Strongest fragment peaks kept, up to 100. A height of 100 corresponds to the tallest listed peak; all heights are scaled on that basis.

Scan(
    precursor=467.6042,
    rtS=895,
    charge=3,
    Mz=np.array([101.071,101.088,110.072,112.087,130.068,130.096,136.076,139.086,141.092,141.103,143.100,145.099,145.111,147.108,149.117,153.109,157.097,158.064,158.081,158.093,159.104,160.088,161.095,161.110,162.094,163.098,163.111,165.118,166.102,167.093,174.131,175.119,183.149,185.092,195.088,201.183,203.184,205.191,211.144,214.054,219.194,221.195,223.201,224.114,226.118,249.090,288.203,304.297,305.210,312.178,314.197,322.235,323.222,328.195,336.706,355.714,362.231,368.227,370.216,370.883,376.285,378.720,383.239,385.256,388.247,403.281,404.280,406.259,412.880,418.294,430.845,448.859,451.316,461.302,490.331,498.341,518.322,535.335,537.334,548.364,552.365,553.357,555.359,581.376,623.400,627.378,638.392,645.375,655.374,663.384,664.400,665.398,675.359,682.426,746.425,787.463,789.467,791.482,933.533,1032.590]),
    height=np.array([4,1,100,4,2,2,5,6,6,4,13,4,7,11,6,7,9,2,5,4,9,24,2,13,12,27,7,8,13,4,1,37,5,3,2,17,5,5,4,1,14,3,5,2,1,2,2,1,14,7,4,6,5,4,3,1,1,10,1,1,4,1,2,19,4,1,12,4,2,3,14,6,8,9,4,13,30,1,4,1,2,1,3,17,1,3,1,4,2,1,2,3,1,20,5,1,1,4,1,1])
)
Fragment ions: [(175.119, "y_1 +R"), (288.203, "y_2 +I"), (385.256, "y_3 +P"), (498.341, "y_4 +L"), (645.375, "y_5 +M(+15.99)"), (746.425, "y_6 +T"), (404.280, "b_1 +(+304.21)-V"), (461.302, "b_2 +G"), (518.322, "b_3 +G"), (328.195, "b_4^2 +H"), (378.720, "b_5^2 +T"), (158.093, "y_1-17"), (368.227, "y_3-17"), (581.376, "y_5-64"), (682.426, "y_6-64"), (376.285, "a_1"), (490.331, "a_3"), (110.072, "imm. H"), (112.087, "imm. R-17"), (305.210, "cleaved tag")]
Suggested sequence: (+304.21)-VGGHTM(+15.99)LPIR
Estimated probability: 0.99
PTMs: an iTRAQ 8-plex tag on the N-terminus and oxidation on M6
Calculated mass: 1399.7913 Da
Matched intensity: 44%
Stretches of unproven order: none

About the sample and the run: Organism: Acanthochromis polyacanthus. The sample: material: whole brain; time: juvenile, 5 weeks old; extract: protein, tryptic peptides, SCX fractionated; mixed channels: control and elevated CO2 (short-term, long-term, inter-generational) for sensitive and tolerant parental phenotypes. Enzyme used for proteolysis: trypsin. MS used: Q Exactive HF.